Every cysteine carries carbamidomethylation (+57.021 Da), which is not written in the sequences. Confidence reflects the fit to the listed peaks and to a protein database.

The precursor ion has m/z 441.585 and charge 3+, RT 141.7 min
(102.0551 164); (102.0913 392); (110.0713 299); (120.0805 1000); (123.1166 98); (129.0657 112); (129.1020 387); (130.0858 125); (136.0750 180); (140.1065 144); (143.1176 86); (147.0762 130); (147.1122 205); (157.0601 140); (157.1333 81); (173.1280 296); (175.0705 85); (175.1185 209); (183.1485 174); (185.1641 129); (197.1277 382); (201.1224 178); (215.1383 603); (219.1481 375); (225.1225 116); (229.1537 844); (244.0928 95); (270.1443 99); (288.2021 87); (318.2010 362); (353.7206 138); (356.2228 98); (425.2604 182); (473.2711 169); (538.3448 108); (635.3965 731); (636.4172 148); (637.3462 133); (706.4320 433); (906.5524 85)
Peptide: ELSSSIAPLHLR
Match probability: 99%
Calculated monoisotopic mass: 1321.7354 Da
Intensity explained: 36%
Backbone bonds with an ion: 7 of 11
Precursor neutral mass: 1321.733 Da
Order not fixed by the main ion series: E1-S4, S5-I6
Matched peaks:
  635.40 y5
  215.14 a2
  706.43 y6
  318.20 y5^2+
  110.07 immonium H
  175.12 y1
  425.26 y3
  102.06 a1
  353.72 y6^2+
  225.12 b2-H2O
  538.34 y4
  288.20 y2
  906.55 y8

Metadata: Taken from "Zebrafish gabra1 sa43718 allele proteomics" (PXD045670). Species of origin: Danio rerio. Proteomics of whole brain homogenates from zebrafish larvae carrying the gabra1 sa43718 nonsense allele compared with wildtype siblings. Pools of nine brains per genotype with two biological replicates were analysed to find proteins with abnormal expression after loss of gabra1 function. Conditions of this sample: material: whole brain homogenate. Digestion was done with trypsin. Acquired on Q Exactive.